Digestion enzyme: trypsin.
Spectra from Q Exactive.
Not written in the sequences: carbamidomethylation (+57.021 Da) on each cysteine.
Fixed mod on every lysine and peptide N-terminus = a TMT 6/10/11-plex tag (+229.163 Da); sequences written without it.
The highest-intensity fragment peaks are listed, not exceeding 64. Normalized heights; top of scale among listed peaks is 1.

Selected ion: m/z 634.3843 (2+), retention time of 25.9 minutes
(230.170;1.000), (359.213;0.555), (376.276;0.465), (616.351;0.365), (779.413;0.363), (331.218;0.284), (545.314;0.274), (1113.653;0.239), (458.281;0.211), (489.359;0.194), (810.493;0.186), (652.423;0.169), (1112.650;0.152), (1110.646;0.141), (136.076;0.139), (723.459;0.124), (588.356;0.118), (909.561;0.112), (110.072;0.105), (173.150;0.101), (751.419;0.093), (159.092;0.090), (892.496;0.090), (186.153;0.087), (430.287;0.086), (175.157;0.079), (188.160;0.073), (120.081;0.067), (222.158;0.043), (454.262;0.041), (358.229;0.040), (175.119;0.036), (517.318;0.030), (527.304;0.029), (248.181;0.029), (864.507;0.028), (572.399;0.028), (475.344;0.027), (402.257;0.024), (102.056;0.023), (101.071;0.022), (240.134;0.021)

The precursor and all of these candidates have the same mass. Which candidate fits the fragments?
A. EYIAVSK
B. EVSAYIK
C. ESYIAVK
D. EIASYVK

Which one? B, EVSAYIK. A count of matched b and y ions gives 4 for A, 12 for B, 5 for C and 5 for D.

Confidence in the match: almost certain, 99%
Explained peaks:
376.276	y1
489.359	y2
652.423	y3
723.459	y4
810.493	y5
909.561	y6
359.213	b1
458.281	b2
545.314	b3
616.351	b4
779.413	b5
892.496	b6
527.304	b3-H2O
331.218	a1
430.287	a2
517.318	a3
588.356	a4
751.419	a5
864.507	a6
102.056	immonium E
136.076	immonium Y
230.170	intact tag